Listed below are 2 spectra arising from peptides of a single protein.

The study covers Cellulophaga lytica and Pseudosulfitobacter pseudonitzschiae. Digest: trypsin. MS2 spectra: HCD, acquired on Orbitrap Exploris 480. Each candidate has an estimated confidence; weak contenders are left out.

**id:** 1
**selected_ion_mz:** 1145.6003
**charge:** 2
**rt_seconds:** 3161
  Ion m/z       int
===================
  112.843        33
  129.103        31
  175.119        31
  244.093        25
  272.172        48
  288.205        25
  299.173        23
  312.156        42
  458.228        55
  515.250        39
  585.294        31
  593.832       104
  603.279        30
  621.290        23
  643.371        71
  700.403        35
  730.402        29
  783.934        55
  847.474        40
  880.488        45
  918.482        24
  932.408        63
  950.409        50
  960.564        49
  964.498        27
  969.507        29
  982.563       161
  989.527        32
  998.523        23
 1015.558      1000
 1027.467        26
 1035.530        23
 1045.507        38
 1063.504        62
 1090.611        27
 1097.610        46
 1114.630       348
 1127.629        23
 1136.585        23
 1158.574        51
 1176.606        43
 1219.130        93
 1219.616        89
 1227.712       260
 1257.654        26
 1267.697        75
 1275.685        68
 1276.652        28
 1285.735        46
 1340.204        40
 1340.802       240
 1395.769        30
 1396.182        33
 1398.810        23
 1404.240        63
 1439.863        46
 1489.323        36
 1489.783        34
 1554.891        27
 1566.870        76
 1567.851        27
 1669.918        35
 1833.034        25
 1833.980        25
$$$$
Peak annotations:
ion	m/z
y1	175.12
y2	272.17
y6	700.40
y7	847.47
y9	1015.56
y10	1114.63
y11	1227.71
y12	1340.80
y13	1439.86
y14	1554.89
y15	1669.92
b3	244.09
b5	458.23
b6	621.29
b9	950.41
b10	1063.50
y10-NH3	1097.61
b6-H2O	603.28
b9-H2O	932.41
b11-H2O	1158.57
Putative peptide: GEGLTYDDVLLVPAFSEVLPR
Reliability: near certain, 99%
Other candidates: none close

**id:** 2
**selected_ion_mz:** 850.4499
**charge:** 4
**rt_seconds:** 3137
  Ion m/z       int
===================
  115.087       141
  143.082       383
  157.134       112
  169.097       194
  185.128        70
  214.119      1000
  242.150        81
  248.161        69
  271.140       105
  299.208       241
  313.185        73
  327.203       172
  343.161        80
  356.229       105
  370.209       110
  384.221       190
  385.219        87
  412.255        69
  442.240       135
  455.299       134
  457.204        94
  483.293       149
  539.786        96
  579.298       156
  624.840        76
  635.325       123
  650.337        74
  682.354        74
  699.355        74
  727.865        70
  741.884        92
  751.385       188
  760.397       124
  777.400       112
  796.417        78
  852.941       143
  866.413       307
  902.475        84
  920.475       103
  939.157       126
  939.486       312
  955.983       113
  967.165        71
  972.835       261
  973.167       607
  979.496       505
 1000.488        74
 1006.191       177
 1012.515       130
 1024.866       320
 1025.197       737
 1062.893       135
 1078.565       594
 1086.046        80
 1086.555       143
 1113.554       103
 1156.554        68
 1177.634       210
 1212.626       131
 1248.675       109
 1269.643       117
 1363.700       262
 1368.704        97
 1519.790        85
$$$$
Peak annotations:
ion	m/z
y2	248.16
y3	385.22
y4	442.24
y5	579.30
y6	650.34
y7	751.39
y8	866.41
y9	979.50
y10	1078.57
y10^2	539.79
y11	1177.63
y12	1248.68
y12^2	624.84
y13	1363.70
y13^2	682.35
y15	1519.79
y15^2	760.40
y17^2	852.94
y18^2	902.48
y28^3	939.16
y29^3	972.84
y31^3	1024.87
b2	143.08
b3	214.12
b4	327.20
b5	384.22
b6	483.29
b16^2	741.88
a2	115.09
a4	299.21
a5	356.23
a6	455.30
internal AL-CO	157.13
internal AL	185.13
internal ALG	242.15
internal AALG	313.19
internal GDAV	343.16
y28^3 13C	939.49
y29^3 13C	973.17
y31^3 13C	1025.20
Putative peptide: AAALGVTGDAVERAEALVNAGVDAVVIDTAHGHTK
Reliability: near certain, 99%
Other candidates: none close

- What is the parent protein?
  Inosine-5'-monophosphate dehydrogenase (guaB, F0RFY9, Cellulophaga lytica).

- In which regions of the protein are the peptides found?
  GEGLTYDDVLLVPAFSEVLPR (10-30), AAALGVTGDAVERAEALVNAGVDAVVIDTAHGHTK (224-258).

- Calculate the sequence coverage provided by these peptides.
  In residues: 56 of 490, or 11%.